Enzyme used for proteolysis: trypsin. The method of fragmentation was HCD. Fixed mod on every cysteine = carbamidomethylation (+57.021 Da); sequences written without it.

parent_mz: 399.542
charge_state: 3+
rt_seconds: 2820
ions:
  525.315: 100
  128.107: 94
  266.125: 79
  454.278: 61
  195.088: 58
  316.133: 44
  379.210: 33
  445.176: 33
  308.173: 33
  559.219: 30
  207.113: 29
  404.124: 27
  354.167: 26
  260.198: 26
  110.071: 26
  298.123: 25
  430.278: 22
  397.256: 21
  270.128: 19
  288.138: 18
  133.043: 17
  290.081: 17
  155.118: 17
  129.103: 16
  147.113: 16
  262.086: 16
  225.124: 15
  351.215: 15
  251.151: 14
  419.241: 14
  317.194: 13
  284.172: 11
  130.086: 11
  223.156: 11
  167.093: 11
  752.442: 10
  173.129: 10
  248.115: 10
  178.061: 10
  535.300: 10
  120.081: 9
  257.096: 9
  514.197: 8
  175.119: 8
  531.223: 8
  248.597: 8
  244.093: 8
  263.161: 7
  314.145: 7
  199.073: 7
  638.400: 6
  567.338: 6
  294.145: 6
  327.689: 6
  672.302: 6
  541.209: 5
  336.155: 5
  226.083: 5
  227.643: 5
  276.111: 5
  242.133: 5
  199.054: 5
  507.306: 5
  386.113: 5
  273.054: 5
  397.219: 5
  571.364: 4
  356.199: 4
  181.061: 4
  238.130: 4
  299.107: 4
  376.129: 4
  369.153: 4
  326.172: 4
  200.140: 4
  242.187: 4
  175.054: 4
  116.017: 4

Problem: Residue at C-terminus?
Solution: Lysine (K)

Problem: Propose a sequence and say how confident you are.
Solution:
* [+42.0106]-LCENIAGHLK	99%

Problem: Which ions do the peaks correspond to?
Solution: 147.113 (y1+) | 260.198 (y2+) | 397.256 (y3+) | 454.278 (y4+) | 227.643 (y4++) | 525.315 (y5+) | 263.161 (y5++) | 638.400 (y6+) | 752.442 (y7+) | 316.133 (b2+) | 445.176 (b3+) | 559.219 (b4+) | 672.302 (b5+) | 129.103 (y1-H2O+) | 130.086 (y1-NH3+) | 242.187 (y2-H2O+) | 298.123 (b2-H2O+) | 541.209 (b4-H2O+) | 128.107 (a1+) | 288.138 (a2+) | 531.223 (a4+) | 167.093 (internal GH-CO) | 195.088 (internal GH) | 223.156 (internal HL-CO) | 226.083 (internal EN-H2O) | 244.093 (internal EN) | 251.151 (internal HL) | 262.086 (internal CE-CO) | 266.125 (internal AGH) | 290.081 (internal CE) | 308.173 (internal GHL) | 379.210 (internal IAGH) | 386.113 (internal CEN-H2O) | 404.124 (internal CEN) | 110.071 (imm H) | 133.043 (imm C(cam))

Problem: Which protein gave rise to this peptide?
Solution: Catalase (CAT, P04040), residues 459 to 468.

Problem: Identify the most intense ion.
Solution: The peak at m/z 525.315 belongs to y5+, i.e. the last 5 residues (AGHLK), charge 1+.